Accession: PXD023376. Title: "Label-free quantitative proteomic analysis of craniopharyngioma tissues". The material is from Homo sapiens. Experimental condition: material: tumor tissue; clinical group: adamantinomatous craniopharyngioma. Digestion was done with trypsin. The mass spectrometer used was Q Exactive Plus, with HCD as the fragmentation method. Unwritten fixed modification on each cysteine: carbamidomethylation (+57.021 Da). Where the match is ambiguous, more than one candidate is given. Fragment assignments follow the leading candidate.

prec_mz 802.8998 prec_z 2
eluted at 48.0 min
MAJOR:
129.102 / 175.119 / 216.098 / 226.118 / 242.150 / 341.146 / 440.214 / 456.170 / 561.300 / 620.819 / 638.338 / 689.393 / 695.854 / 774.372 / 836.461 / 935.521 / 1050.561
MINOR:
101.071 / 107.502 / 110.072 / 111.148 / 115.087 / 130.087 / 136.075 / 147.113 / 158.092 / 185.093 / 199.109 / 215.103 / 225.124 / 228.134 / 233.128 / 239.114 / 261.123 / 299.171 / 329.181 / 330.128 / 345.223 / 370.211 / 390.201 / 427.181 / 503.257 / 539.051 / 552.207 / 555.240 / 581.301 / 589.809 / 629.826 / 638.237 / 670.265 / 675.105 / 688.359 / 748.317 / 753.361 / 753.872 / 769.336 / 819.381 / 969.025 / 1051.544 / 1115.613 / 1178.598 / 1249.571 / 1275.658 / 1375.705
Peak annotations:
y11^2: 638.34
y5: 561.30
y7: 836.46
internal-DPQ: 341.15
y9: 1050.56
y6: 689.39
y1: 175.12
y12^2: 695.85
internal-PQ: 226.12
y8: 935.52
internal-PQDV: 440.21
internal-DDPQ: 456.17
b6: 670.27
y10: 1178.60
b7: 769.34
imm Q: 101.07
b3: 330.13
y10^2: 589.81
y13^2: 753.36
y11-NH3^2: 629.83
y11: 1275.66
b5: 555.24
b4: 427.18
internal-PT: 199.11
b2: 215.10
y1-NH3: 158.09
y10-NH3^2: 581.30
Candidate: VDDPQDVFKPTTSR
Chance of being right: 0.99
Other candidates: none found
Calculated monoisotopic mass: 1603.7842 Da
Error: +0.5 ppm
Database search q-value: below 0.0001
Protein: SUN domain-containing protein 1 (SUN1, O94901)
Residues: 332-345
Species: Homo sapiens
Order not shown by the fragments: P10-S13